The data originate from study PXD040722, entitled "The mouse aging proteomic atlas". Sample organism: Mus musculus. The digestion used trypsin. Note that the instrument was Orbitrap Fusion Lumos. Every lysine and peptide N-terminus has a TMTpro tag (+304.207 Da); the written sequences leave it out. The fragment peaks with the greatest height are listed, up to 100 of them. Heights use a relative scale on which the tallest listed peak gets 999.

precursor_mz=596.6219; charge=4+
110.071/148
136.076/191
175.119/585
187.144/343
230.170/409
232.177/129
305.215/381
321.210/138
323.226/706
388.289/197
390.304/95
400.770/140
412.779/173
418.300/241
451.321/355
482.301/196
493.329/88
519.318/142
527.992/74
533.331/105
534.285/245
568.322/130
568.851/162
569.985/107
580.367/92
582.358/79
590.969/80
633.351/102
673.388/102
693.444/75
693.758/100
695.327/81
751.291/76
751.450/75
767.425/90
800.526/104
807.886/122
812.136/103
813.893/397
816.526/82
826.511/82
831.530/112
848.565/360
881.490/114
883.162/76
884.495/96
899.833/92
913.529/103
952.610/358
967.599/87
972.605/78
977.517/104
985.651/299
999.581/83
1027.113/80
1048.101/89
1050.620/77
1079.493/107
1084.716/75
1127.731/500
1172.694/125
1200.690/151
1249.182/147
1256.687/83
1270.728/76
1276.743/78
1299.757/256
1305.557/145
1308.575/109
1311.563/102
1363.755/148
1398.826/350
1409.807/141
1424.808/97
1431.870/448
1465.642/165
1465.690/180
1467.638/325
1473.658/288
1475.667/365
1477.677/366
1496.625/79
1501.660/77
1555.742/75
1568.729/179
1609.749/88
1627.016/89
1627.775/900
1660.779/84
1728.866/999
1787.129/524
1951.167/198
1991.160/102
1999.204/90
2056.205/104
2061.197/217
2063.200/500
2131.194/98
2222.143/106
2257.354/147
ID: SKQPSYVPAPLRK
How sure: 98%
Also possible: none found
Modified residues: only the fixed ones
Elemental formula: C91[13C]21H186N22[15N]6O27
Calculated mass: 2382.4569 Da
Precursor error: +0.7 ppm
Matched intensity: 18%
Backbone bonds with an ion: 6 of 12
Observed mass: 2382.458 Da
Identified fragments: immonium Y (136.076); cleaved tag (305.215); y4-NH3++ (400.770); b2++ (412.779); y1 (451.321); y6++ (493.329); b5++ (568.851); y4-NH3 (800.526); b3 (952.610); y6 (985.651); y7 (1084.716); b6 (1299.757); b7 (1398.826); y10 (1431.870)